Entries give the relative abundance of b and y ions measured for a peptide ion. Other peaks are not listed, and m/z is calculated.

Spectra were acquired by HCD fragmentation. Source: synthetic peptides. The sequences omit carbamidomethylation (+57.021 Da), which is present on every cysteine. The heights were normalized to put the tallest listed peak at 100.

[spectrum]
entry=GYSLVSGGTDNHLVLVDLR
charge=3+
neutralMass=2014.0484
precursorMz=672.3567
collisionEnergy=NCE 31
│ Peak m/z │ Intensity │ annotation │
│ 175.119 │ 12 │ y1 │
│ 221.092 │ 22 │ b2 │
│ 288.203 │ 100 │ y2 │
│ 308.124 │ 27 │ b3 │
│ 414.271 │ 1 │ y7^2 │
│ 421.208 │ 6 │ b4 │
│ 482.801 │ 2 │ y8^2 │
│ 502.298 │ 16 │ y4 │
│ 520.277 │ 2 │ b5 │
│ 539.822 │ 4 │ y9^2 │
│ 597.336 │ 1 │ y10^2 │
│ 607.309 │ 1 │ b6 │
│ 615.382 │ 14 │ y5 │
│ 647.859 │ 1 │ y11^2 │
│ 664.330 │ 6 │ b7 │
│ 676.370 │ 5 │ y12^2 │
│ 704.881 │ 14 │ y13^2 │
│ 714.451 │ 22 │ y6 │
│ 748.397 │ 40 │ y14^2 │
│ 797.931 │ 21 │ y15^2 │
│ 827.535 │ 13 │ y7 │
│ 854.473 │ 2 │ y16^2 │
│ 897.989 │ 8 │ y17^2 │
│ 937.426 │ 1 │ b10 │
│ 964.594 │ 5 │ y8 │
│ 1051.469 │ 1 │ b11 │
│ 1078.637 │ 5 │ y9 │
│ 1193.664 │ 3 │ y10 │
│ 1294.711 │ 1 │ y11 │
│ 1351.733 │ 1 │ y12 │
│ 1408.754 │ 1 │ y13 │
│ 1495.786 │ 2 │ y14 │

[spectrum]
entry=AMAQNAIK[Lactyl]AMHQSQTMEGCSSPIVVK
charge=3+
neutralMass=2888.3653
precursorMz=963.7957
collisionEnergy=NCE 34
│ Peak m/z │ Intensity │ annotation │
│ 147.113 │ 33 │ y1 │
│ 173.128 │ 12 │ y3^2 │
│ 203.085 │ 100 │ b2 │
│ 246.181 │ 40 │ y2 │
│ 274.122 │ 27 │ b3 │
│ 345.250 │ 45 │ y3 │
│ 402.181 │ 10 │ b4 │
│ 458.334 │ 4 │ y4 │
│ 516.224 │ 16 │ b5 │
│ 555.386 │ 73 │ y5 │
│ 587.261 │ 20 │ b6 │
│ 642.419 │ 21 │ y6 │
│ 684.332 │ 4 │ b12^2 │
│ 700.345 │ 5 │ b7 │
│ 729.451 │ 21 │ y7 │
│ 761.866 │ 2 │ y14^2 │
│ 900.461 │ 5 │ b8 │
│ 946.503 │ 13 │ y9 │
│ 971.498 │ 4 │ b9 │
│ 1239.597 │ 4 │ b11 │
│ 1454.688 │ 4 │ b13 │

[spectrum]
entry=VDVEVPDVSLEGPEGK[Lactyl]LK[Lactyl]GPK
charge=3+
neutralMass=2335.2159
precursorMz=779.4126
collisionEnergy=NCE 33
│ Peak m/z │ Intensity │ annotation │
│ 147.113 │ 30 │ y1 │
│ 215.103 │ 50 │ b2 │
│ 244.166 │ 17 │ y2 │
│ 301.187 │ 53 │ y3 │
│ 314.171 │ 32 │ b3 │
│ 443.214 │ 65 │ b4 │
│ 501.303 │ 31 │ y4 │
│ 542.282 │ 25 │ b5 │
│ 549.314 │ 38 │ y9^2 │
│ 577.824 │ 13 │ y10^2 │
│ 614.387 │ 30 │ y5 │
│ 754.362 │ 9 │ b7 │
│ 814.503 │ 15 │ y6 │
│ 871.525 │ 60 │ y7 │
│ 1000.567 │ 20 │ y8 │
│ 1097.620 │ 55 │ y9 │
│ 1154.642 │ 100 │ y10 │
│ 1283.684 │ 27 │ y11 │
│ 1396.768 │ 8 │ y12 │
│ 1483.800 │ 13 │ y13 │

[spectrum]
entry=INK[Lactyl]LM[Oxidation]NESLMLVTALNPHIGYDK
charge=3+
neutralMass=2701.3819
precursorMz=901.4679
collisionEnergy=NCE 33
│ Peak m/z │ Intensity │ annotation │
│ 147.113 │ 11 │ y1 │
│ 228.134 │ 15 │ b2 │
│ 262.140 │ 12 │ y2 │
│ 366.687 │ 4 │ y6^2 │
│ 415.214 │ 7 │ y7^2 │
│ 425.203 │ 5 │ y3 │
│ 428.250 │ 79 │ b3 │
│ 466.231 │ 4 │ b7^2 │
│ 482.225 │ 34 │ y4 │
│ 509.747 │ 7 │ b8^2 │
│ 541.334 │ 9 │ b4 │
│ 566.289 │ 7 │ b9^2 │
│ 595.309 │ 28 │ y5 │
│ 614.820 │ 6 │ y11^2 │
│ 631.810 │ 4 │ b10^2 │
│ 664.354 │ 4 │ y12^2 │
│ 688.352 │ 9 │ b11^2 │
│ 688.370 │ 9 │ b5 │
│ 732.367 │ 35 │ y6 │
│ 788.410 │ 3 │ b13^2 │
│ 802.413 │ 5 │ b6 │
│ 829.420 │ 100 │ y7 │
│ 931.455 │ 11 │ b7 │
│ 943.463 │ 34 │ y8 │
│ 1018.487 │ 20 │ b8 │
│ 1056.547 │ 43 │ y9 │
│ 1127.584 │ 33 │ y10 │
│ 1131.571 │ 21 │ b9 │
│ 1228.632 │ 96 │ y11 │
│ 1262.612 │ 18 │ b10 │
│ 1327.700 │ 41 │ y12 │
│ 1375.696 │ 4 │ b11 │
│ 1440.785 │ 21 │ y13 │
│ 1571.825 │ 9 │ y14 │
│ 1771.941 │ 4 │ y16 │

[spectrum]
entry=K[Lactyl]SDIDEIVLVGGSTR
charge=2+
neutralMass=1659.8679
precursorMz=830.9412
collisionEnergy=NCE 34
│ Peak m/z │ Intensity │ annotation │
│ 175.119 │ 24 │ y1 │
│ 276.167 │ 3 │ y2 │
│ 288.155 │ 32 │ b2 │
│ 363.199 │ 4 │ y3 │
│ 403.182 │ 85 │ b3 │
│ 420.220 │ 10 │ y4 │
│ 477.242 │ 100 │ y5 │
│ 516.266 │ 13 │ b4 │
│ 576.310 │ 51 │ y6 │
│ 631.293 │ 11 │ b5 │
│ 689.394 │ 69 │ y7 │
│ 693.362 │ 1 │ b13^2 │
│ 760.336 │ 11 │ b6 │
│ 788.462 │ 92 │ y8 │
│ 873.420 │ 6 │ b7 │
│ 901.547 │ 43 │ y9 │
│ 972.488 │ 6 │ b8 │
│ 1030.589 │ 44 │ y10 │
│ 1085.573 │ 1 │ b9 │
│ 1145.616 │ 98 │ y11 │
│ 1258.700 │ 28 │ y12 │
│ 1373.727 │ 42 │ y13 │
│ 1460.759 │ 30 │ y14 │

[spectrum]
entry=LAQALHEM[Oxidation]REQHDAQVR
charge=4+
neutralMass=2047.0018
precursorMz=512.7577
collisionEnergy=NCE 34
│ Peak m/z │ Intensity │ annotation │
│ 175.119 │ 44 │ y1 │
│ 185.128 │ 57 │ b2 │
│ 274.187 │ 7 │ y2 │
│ 313.187 │ 21 │ b3 │
│ 363.188 │ 21 │ y6^2 │
│ 380.195 │ 5 │ y9^3 │
│ 384.224 │ 12 │ b4 │
│ 402.246 │ 12 │ y3 │
│ 473.283 │ 100 │ y4 │
│ 517.908 │ 82 │ y12^3 │
│ 555.602 │ 37 │ y13^3 │
│ 569.789 │ 20 │ y9^2 │
│ 579.281 │ 52 │ y14^3 │
│ 588.310 │ 53 │ y5 │
│ 598.298 │ 5 │ b10^2 │
│ 621.967 │ 23 │ y15^3 │
│ 625.304 │ 20 │ b16^3 │
│ 643.307 │ 32 │ y10^2 │
│ 645.646 │ 95 │ y16^3 │
│ 707.828 │ 67 │ y11^2 │
│ 725.369 │ 38 │ y6 │
│ 776.358 │ 95 │ y12^2 │
│ 823.889 │ 5 │ b14^2 │
│ 832.900 │ 37 │ y13^2 │
│ 853.427 │ 7 │ y7 │
│ 868.418 │ 43 │ y14^2 │
│ 982.470 │ 6 │ y8 │

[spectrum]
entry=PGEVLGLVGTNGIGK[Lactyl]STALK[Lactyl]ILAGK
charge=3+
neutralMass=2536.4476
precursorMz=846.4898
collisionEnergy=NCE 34
│ Peak m/z │ Intensity │ annotation │
│ 147.113 │ 31 │ y1 │
│ 155.081 │ 16 │ b2 │
│ 204.134 │ 69 │ y2 │
│ 275.171 │ 83 │ y3 │
│ 284.124 │ 58 │ b3 │
│ 383.193 │ 71 │ b4 │
│ 388.255 │ 73 │ y4 │
│ 496.277 │ 44 │ b5 │
│ 501.340 │ 42 │ y5 │
│ 553.298 │ 28 │ b6 │
│ 666.382 │ 67 │ b7 │
│ 701.456 │ 45 │ y6 │
│ 765.451 │ 65 │ b8 │
│ 814.540 │ 48 │ y7 │
│ 822.472 │ 12 │ b9 │
│ 885.577 │ 43 │ y8 │
│ 986.624 │ 49 │ y9 │
│ 1073.656 │ 100 │ y10 │
│ 1094.584 │ 39 │ b12 │
│ 1207.668 │ 23 │ b13 │
│ 1264.690 │ 22 │ b14 │
│ 1273.773 │ 16 │ y11 │
│ 1330.794 │ 82 │ y12 │
│ 1443.878 │ 5 │ y13 │
│ 1464.806 │ 7 │ b15 │
│ 1500.900 │ 7 │ y14 │

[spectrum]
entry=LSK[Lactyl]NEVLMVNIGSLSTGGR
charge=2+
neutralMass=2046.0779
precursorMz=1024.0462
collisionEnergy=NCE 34
│ Peak m/z │ Intensity │ annotation │
│ 175.119 │ 20 │ y1 │
│ 201.123 │ 7 │ b2 │
│ 289.162 │ 7 │ y3 │
│ 390.210 │ 6 │ y4 │
│ 401.239 │ 5 │ b3 │
│ 477.242 │ 14 │ y5 │
│ 515.282 │ 7 │ b4 │
│ 590.326 │ 7 │ y6 │
│ 644.325 │ 10 │ b5 │
│ 677.358 │ 7 │ y7 │
│ 734.379 │ 39 │ y8 │
│ 743.393 │ 6 │ b6 │
│ 847.463 │ 16 │ y9 │
│ 961.506 │ 63 │ y10 │
│ 1060.575 │ 52 │ y11 │
│ 1191.615 │ 77 │ y12 │
│ 1304.699 │ 100 │ y13 │
│ 1403.767 │ 32 │ y14 │
│ 1532.810 │ 11 │ y15 │
│ 1646.853 │ 16 │ y16 │

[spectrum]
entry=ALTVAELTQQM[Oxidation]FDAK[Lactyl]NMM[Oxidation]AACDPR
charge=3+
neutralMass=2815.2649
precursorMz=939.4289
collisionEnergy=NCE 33
│ Peak m/z │ Intensity │ annotation │
│ 175.119 │ 9 │ y1 │
│ 185.128 │ 10 │ b2 │
│ 272.172 │ 100 │ y2 │
│ 286.176 │ 18 │ b3 │
│ 385.245 │ 1 │ b4 │
│ 387.199 │ 1 │ y3 │
│ 1349.677 │ 1 │ b12 │